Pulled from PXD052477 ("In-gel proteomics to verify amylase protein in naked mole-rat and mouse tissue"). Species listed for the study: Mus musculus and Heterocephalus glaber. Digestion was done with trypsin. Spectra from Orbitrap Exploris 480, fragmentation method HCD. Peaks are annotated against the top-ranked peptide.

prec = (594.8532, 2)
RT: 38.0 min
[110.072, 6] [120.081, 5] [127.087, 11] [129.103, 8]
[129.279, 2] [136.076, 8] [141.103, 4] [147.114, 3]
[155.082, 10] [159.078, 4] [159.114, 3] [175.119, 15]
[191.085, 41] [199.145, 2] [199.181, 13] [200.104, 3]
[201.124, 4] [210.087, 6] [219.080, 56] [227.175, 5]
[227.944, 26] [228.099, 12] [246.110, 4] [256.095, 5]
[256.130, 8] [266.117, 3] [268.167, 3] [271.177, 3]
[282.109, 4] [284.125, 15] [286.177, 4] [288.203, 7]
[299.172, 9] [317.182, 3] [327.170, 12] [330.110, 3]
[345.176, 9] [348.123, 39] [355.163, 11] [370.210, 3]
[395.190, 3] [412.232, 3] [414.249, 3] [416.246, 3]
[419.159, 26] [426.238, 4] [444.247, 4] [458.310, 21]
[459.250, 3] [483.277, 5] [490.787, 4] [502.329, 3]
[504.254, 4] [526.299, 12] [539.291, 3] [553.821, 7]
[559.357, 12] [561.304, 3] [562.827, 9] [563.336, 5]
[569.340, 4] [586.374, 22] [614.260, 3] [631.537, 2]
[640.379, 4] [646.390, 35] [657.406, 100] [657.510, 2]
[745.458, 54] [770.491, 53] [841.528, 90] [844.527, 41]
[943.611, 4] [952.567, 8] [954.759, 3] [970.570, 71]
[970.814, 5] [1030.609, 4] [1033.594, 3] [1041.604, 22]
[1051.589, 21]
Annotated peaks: 175.119 (y1), 288.203 (y2), 502.329 (y4), 559.357 (y5), 646.390 (y6), 745.458 (y7), 844.527 (y8), 943.611 (y9), 159.078 (b2), 246.110 (b3), 345.176 (b4), 444.247 (b5), 271.177 (y2-NH3), 414.249 (y8-NH3++), 228.099 (b3-H2O), 327.170 (b4-H2O), 426.238 (b5-H2O), 317.182 (a4), 268.167 (internal-SVV-H2O), 286.177 (internal-SVV)
Best hit: ASSVVVSGTLIR
Conf.: 99%
Runners-up: none in contention
Modified residues: none; Elemental formula: C51H93N15O17; Theoretical neutral mass: 1187.6874 Da; Share of listed intensity explained: 22%; Cleavages seen: 9 of 11; Protein match: Fumarylacetoacetase (FAH, G5BEY2); Protein positions: 163-174; Neutral mass: 1187.692 Da; Residues whose order the peaks leave open: A1-S2, T9-L10
Apparently also in the isolation window: M[+15.9949]AEAIAQGLIR, charge 2, m/z 594.83; its peaks: 219.080 (b2), 348.123 (b3), 419.159 (b4), 458.310 (y4), 657.406 (y6), 770.491 (y7), 841.528 (y8), 970.570 (y9), 1041.604 (y10)